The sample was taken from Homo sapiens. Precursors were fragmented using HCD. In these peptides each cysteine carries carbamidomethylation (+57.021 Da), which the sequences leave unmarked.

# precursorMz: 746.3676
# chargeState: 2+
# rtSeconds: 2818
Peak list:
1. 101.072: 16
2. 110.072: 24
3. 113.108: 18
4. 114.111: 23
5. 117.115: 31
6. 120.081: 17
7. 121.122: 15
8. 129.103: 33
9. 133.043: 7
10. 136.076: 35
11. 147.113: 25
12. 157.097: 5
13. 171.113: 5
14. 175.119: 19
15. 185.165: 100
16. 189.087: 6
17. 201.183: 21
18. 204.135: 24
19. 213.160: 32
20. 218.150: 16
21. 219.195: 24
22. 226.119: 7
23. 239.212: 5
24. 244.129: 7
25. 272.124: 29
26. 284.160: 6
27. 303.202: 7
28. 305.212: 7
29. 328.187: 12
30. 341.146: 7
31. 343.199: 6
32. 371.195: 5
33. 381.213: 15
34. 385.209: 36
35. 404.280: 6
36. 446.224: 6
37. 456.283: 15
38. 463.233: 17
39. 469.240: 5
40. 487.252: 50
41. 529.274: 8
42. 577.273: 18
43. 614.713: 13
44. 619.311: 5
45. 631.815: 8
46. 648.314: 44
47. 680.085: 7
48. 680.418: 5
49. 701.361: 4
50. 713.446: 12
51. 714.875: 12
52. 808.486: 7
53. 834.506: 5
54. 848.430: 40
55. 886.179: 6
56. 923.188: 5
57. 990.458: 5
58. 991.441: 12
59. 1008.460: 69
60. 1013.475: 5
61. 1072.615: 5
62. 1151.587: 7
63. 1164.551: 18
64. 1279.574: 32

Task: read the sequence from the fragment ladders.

A neutral mass of 1490.721 Da follows from the precursor at m/z 746.3676 with charge 2+.

y ladder, starting at 19.018 for water plus a proton, read from the C-terminus:
y1 147.113: +128.095 = K
y2 204.135: +57.022 = G
y3 303.202: +99.067 = V
y4 463.233: +160.031 = C(+57.02)
y5 577.273: +114.040 = N
y6 648.314: +71.041 = A
y8 848.430: +200.116 = a mass that would fit L/I + S, or T + V
y9 1008.460: +160.030 = C(+57.02)
y(n) 1164.551: +156.091 = a mass that would fit R, or G + V
y(n) 1279.574: +115.023 = D
Remainder from the last y ion to MH+: 212.15 = a mass that would fit L/I + V

b-ion series, N-terminus onward, starting at 1.007 (a proton):
b2 213.160: +212.153 = a mass that would fit L/I + V
b3 328.187: +115.027 = D
b4 385.209: +57.022 = G

The complement of y 1008.460 lies 99.07 from b 385.209: V

Sequence with mass gaps: <212.153>DGVC<200.116>ANCVGK.

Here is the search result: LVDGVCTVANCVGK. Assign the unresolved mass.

212.153 Da is LV, whose residues add up to 212.152.
200.116 Da is TV, whose residues add up to 200.116.
Its calculated mass is 1490.722 Da, and the precursor gives 1490.721.

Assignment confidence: confident, 99%
Fragment assignments: 129.103: y1-H2O+, 133.043: imm. C(cam), 147.113: y1+, 157.097: int. GV, 171.113: int. VA, 185.165: a2+, 204.135: y2+, 213.160: b2+, 272.124: int. VDG, 303.202: y3+, 328.187: b3+, 371.195: int. VDGV, 385.209: b4+, 463.233: y4+, 577.273: y5+, 648.314: y6+, 848.430: y8+, 990.458: y9-H2O+, 991.441: y9-NH3+, 1008.460: y9+, 1164.551: y11+, 1279.574: y12+